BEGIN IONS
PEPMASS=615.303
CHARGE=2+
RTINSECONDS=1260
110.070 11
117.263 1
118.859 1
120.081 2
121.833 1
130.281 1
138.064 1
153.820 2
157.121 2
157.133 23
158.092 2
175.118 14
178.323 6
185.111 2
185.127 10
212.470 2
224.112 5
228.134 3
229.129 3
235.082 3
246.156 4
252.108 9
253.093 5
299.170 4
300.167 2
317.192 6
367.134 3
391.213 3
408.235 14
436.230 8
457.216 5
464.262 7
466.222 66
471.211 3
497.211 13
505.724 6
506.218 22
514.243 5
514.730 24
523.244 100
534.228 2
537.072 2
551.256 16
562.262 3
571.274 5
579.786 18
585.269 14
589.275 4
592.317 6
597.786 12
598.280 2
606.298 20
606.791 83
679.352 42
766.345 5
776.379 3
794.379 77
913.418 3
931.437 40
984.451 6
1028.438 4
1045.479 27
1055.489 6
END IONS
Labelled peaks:
m/z 175.118: y1
m/z 246.156: y2
m/z 317.192: y3
m/z 464.262: y4
m/z 592.317: y5
m/z 679.352: y6
m/z 794.379: y7
m/z 931.437: y8
m/z 466.222: y8++
m/z 1045.479: y9
m/z 523.244: y9++
m/z 579.786: y10++
m/z 185.127: b2
m/z 299.170: b3
m/z 436.230: b4
m/z 551.256: b5
m/z 766.345: b7
m/z 913.418: b8
m/z 457.216: b8++
m/z 984.451: b9
m/z 1055.489: b10
m/z 158.092: y1-NH3
m/z 229.129: y2-NH3
m/z 300.167: y3-NH3
m/z 514.243: y9-H2O++
m/z 514.730: y9-NH3++
m/z 571.274: y10-NH3++
m/z 534.228: b5-NH3
m/z 157.133: a2
m/z 408.235: a4
m/z 606.298: precursor-H2O++
m/z 606.791: precursor-NH3++
m/z 224.112: int. NH-CO
m/z 228.134: int. LN
m/z 252.108: int. NH
m/z 253.093: int. HD
m/z 367.134: int. NHD
m/z 110.070: imm(H)
m/z 120.081: imm(F)
Best candidate: ALNHDSQFAAR
ID confidence: very high
Mods: none | Calculated mass: 1228.5949 Da | Stretches of unproven order: none

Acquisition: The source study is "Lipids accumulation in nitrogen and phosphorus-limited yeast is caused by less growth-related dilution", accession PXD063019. Organisms in this study: Yarrowia lipolytica and Rhodotorula toruloides. The sample: strain: IFO0880; material: cells; method: label-free data-dependent acquisition, Orbitrap Fusion Lumos. Enzymatic digestion was performed using trypsin. Fragmentation technique: HCD.